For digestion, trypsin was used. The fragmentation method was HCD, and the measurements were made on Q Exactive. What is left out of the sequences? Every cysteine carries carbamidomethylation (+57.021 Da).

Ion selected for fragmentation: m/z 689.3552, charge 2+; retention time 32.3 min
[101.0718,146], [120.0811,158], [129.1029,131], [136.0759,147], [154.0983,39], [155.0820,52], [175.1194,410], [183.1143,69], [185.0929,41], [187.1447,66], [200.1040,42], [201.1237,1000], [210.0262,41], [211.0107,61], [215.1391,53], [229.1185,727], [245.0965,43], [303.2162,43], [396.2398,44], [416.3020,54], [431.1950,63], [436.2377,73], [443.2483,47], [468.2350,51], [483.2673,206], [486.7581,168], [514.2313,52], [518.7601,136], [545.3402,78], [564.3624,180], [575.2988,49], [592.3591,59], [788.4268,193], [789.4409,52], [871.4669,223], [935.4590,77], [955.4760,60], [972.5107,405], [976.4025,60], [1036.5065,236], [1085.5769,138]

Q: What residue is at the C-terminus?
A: Arginine, written R.

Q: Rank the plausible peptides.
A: DLLTM(ox)NEELKR
P(correct): 0.99

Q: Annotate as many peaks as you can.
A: 175.12 = y1+ | 187.14 = LT-CO internal | 201.12 = a2+ | 215.14 = LT internal | 229.12 = b2+ | 303.22 = y2+ | 416.30 = y3+ | 436.24 = y7-CH4SO++ | 443.25 = b4+ | 468.24 = y7++ | 486.76 = y8-CH4SO++ | 518.76 = y8++ | 545.34 = y4+ | 575.30 = y9++ | 788.43 = y6+ | 871.47 = y7-CH4SO+ | 935.46 = y7+ | 972.51 = y8-CH4SO+ | 1036.51 = y8+

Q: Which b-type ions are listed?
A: b2 and b4.

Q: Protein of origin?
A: Transcription initiation factor TFIID subunit 13 (TAF13, Q15543), residues 102 to 112.

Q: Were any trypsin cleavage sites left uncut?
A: After K10; 1 in total.